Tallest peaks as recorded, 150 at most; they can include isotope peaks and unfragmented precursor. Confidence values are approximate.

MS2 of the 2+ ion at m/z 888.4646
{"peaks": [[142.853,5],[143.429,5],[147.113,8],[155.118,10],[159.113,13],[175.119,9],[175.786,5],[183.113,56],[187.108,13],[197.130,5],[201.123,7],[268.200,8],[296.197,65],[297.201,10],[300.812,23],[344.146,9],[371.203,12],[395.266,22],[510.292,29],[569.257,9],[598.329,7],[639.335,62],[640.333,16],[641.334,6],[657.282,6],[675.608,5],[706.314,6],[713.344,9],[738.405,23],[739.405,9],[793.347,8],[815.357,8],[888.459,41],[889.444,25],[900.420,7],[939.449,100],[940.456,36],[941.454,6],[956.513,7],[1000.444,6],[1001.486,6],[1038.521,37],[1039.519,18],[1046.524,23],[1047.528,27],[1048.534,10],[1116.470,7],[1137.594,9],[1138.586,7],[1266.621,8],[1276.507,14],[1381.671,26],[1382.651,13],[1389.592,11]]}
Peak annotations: 147.11 -> y1 +K, 371.20 -> y3 +HS, 598.33 -> y5 +QV, 939.45 -> y8 +PED, 1038.52 -> y9 +V, 1137.59 -> y10 +V, 1266.62 -> y11 +E, 1381.67 -> y12 +D, 183.11 -> b2 +[Delta:H(2)C(2)]-VG, 296.20 -> b3 +L, 395.27 -> b4 +V, 510.29 -> b5 +D, 639.34 -> b6 +E, 738.41 -> b7 +V, 155.12 -> a2, 268.20 -> a3, 888.46 -> precursor 2+, 197.13 -> internal-VP, 344.15 -> internal-VDE, 569.26 -> internal-PEDQV, 706.31 -> internal-PEDQVH, 297.20 -> b3 isotope, 640.33 -> b6 isotope, 641.33 -> b6 2nd isotope, 739.41 -> b7 isotope, 940.46 -> y8 isotope, 941.45 -> y8 2nd isotope, 1039.52 -> y9 isotope
Interpretation: [Delta:H(2)C(2)]-VGLVDEVVPEDQVHSK [highly likely, 90%]
Calculated monoisotopic mass: 1774.9101 Da
Mass error: +2.5 ppm
Bonds covered: 10 of 15
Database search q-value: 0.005
Protein: Enoyl-CoA delta isomerase 1, mitochondrial (Eci1, P23965)
Residues: 207-222
Protein's organism: Rattus norvegicus
Observed mass: 1774.915 Da
Order taken from the database: V1-G2, P9-D11, Q12-V13, H14-S15

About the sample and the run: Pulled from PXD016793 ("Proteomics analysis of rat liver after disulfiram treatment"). The sample was obtained from Rattus norvegicus. The sample: strain: Sprague-Dawley; material: liver; treatment: disulfiram; dose: 100 mg/kg body weight; medium: standard diet; time: 12 weeks. Digestion: trypsin. Fragmentation: HCD; instrument: Q Exactive.